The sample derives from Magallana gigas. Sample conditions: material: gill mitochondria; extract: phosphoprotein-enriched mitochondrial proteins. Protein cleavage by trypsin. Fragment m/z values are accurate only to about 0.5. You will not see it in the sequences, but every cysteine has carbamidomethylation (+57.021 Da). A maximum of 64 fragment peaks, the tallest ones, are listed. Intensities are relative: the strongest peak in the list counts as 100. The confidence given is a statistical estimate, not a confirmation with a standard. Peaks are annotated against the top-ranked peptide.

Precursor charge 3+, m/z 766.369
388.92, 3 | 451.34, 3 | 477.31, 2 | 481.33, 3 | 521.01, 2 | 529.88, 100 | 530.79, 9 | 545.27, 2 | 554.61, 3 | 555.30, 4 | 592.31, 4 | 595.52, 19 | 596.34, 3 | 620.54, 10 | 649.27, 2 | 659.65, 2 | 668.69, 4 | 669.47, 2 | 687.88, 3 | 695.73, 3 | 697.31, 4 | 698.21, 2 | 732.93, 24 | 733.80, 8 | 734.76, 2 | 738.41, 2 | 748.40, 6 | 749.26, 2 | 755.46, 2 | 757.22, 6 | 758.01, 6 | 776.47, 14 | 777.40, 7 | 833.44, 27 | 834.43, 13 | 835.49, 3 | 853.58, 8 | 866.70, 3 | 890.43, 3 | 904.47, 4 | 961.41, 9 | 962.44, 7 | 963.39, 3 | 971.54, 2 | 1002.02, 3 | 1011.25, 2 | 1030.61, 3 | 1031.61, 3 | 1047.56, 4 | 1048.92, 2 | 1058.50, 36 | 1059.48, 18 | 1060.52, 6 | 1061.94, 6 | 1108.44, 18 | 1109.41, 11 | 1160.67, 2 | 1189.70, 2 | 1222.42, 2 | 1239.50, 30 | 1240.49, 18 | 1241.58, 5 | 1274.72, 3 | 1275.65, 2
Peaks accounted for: y(3) +YLR = 451.34, y(6) +PLD = 776.47, y(7) +G = 833.44, y(8) +A = 904.47, y(10) +PG = 1058.50, y(10)(2+) = 529.88, y(11) +M = 1189.70, y(11)(2+) = 595.52, y(16)(2+) = 853.58, b(4) = 477.31, b(5) +D = 592.31, b(8) +PSN = 890.43, b(10) +AF = 1108.44, b(11) +M = 1239.50, b(11)(2+) = 620.54, b(13)(2+) +PG = 697.31, b(14)(2+) +A = 732.93, b(20)(2+) = 1061.94, b(9) or y(9) = 961.41, y(6) 13C = 777.40, y(7) 13C = 834.43, y(10) 13C = 1059.48, b(10) 13C = 1109.41, b(11) 13C = 1240.49
Top candidate: IYAEDPSNAFMPGAGPLDYLR (confidence 0.99)
Theoretical neutral mass: 2296.0834 Da
Bond coverage: 10 of 20
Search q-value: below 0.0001
Precursor neutral mass: 2296.085 Da
Order not fixed by the main ion series: I1-E4, P6-N8, A9-F10, P12-G13, P16-D18, Y19-L20